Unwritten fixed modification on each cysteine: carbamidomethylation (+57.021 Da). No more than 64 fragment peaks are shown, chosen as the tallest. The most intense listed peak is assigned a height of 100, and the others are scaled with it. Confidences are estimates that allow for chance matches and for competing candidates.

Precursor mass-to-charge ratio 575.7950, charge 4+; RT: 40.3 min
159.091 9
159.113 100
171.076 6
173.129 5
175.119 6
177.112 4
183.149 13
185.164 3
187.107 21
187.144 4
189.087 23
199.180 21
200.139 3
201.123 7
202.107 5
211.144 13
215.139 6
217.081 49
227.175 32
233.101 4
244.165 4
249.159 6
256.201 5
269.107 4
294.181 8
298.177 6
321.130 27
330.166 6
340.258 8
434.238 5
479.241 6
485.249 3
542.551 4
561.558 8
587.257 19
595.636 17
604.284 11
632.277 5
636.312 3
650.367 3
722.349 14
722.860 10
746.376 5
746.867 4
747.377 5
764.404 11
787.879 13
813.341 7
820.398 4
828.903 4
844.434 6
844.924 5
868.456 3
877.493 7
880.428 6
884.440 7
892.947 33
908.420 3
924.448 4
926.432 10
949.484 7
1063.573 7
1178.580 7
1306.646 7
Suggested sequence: SVSELPIMHQDWLNGK[Acetyl]EFK [80%]
Neutral mass: 2299.151 Da
Matched peaks: y2 294.181; y6 764.404; y7 877.493; y8 1063.573; y9 1178.580; y10 1306.646; y11^2+ 722.349; y12^2+ 787.879; y13^2+ 844.434; y14^2+ 892.947; y14^3+ 595.636; y15^2+ 949.484; b2 187.107; y6-H2O 746.376; y6-NH3 747.377; y14-NH3^2+ 884.440; a2 159.113; int LP-CO 183.149; int SE-CO 189.087; int LP 211.144; int SE 217.081; int MH 269.107; int SEL 330.166; W immonium 159.091

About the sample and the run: Digest: trypsin. Fragmentation by HCD; spectra measured on Q Exactive.